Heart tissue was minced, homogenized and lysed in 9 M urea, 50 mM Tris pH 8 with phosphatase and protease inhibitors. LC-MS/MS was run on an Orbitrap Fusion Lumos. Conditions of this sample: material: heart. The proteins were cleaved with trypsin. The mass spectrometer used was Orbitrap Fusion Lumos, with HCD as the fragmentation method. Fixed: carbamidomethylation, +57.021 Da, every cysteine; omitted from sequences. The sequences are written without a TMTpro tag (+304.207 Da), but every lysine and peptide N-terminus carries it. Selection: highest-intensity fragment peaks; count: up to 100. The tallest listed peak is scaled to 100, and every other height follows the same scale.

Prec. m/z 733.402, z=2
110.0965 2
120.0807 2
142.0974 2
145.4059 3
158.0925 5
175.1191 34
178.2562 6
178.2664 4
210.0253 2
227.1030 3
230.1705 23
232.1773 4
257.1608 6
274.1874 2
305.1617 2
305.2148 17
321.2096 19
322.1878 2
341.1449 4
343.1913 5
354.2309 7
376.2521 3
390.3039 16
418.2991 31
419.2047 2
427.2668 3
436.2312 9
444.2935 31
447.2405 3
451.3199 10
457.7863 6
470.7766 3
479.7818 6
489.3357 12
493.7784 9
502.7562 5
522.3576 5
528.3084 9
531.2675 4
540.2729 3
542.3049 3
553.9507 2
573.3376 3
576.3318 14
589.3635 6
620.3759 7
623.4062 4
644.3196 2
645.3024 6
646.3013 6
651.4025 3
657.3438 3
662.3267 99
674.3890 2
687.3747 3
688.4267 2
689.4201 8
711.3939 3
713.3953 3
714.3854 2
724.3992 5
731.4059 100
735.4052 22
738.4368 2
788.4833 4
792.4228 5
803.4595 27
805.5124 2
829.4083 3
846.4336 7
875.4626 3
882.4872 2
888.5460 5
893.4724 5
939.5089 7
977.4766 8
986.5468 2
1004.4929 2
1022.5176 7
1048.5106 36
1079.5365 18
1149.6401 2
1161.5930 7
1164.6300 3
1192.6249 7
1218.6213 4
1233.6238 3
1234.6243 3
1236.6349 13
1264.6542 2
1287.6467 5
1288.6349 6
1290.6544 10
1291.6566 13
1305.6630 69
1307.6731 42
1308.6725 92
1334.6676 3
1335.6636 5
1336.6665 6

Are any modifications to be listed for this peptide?
Negative.

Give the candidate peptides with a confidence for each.
IAMDGTEGLVR
Certainty: confident, 99%
Not ruled out: n/a

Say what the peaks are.
158.0925 [y(1)-NH3], 175.1191 [y(1)], 257.1608 [y(2)-NH3], 274.1874 [y(2)], 305.2148 [tag ion], 390.3039 [a(1)], 418.2991 [b(1)], 427.2668 [y(4)-NH3], 444.2935 [y(4)], 489.3357 [b(2)], 573.3376 [y(5)], 620.3759 [b(3)], 674.3890 [y(6)], 713.3953 [y(7)-H2O], 714.3854 [y(7)-NH3], 724.3992 [precursor-H2O 2+], 731.4059 [y(7)], 735.4052 [b(4)], 792.4228 [b(5)], 829.4083 [y(8)-NH3], 846.4336 [y(8)], 875.4626 [b(6)-H2O], 893.4724 [b(6)], 977.4766 [y(9)], 1022.5176 [b(7)], 1048.5106 [y(10)], 1079.5365 [b(8)], 1164.6300 [a(9)], 1192.6249 [b(9)]

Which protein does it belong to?
ATP synthase F(1) complex catalytic subunit beta, mitochondrial (Atp5f1b, P56480), residues 111 to 121.

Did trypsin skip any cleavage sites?
No.